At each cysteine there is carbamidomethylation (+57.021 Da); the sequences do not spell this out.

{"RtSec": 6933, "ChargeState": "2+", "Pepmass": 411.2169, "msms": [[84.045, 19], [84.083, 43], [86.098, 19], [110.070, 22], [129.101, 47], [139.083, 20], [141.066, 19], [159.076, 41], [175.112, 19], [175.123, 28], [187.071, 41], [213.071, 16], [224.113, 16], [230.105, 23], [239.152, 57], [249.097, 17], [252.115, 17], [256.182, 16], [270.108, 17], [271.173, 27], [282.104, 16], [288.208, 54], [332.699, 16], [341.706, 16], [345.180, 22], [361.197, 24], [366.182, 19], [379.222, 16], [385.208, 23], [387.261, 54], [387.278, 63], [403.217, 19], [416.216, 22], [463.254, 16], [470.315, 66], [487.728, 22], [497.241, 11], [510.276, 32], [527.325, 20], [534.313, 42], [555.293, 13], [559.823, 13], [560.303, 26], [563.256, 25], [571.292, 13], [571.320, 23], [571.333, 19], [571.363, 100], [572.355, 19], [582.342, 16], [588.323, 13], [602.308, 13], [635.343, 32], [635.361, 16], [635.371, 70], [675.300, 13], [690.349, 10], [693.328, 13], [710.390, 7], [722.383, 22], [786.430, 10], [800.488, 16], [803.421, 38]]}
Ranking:
1. GETM(+15.99)VLR, secure
Mods: oxidation on M4
Formula: C33H60N10O12S
Mass error: +9.7 ppm
Explained intensity: 34%
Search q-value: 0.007
Measured neutral mass: 820.419 Da
Order taken from the database: G1-E2
Peak assignments: y5-CH4SO = 571.363; y4-CH4SO = 470.315; y3 = 387.278; y2 = 288.208; y4 = 534.313; a2 = 159.076; b2 = 187.071; y1 = 175.123; y2-NH3 = 271.173; imm L/I = 86.098; imm E-H2O = 84.045; b3-H2O = 270.108; y5 = 635.361; precursor-CH4SO²⁺ = 379.222

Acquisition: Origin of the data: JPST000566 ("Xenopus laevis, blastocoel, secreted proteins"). The sample was sourced from Xenopus laevis. The digesting enzyme was trypsin.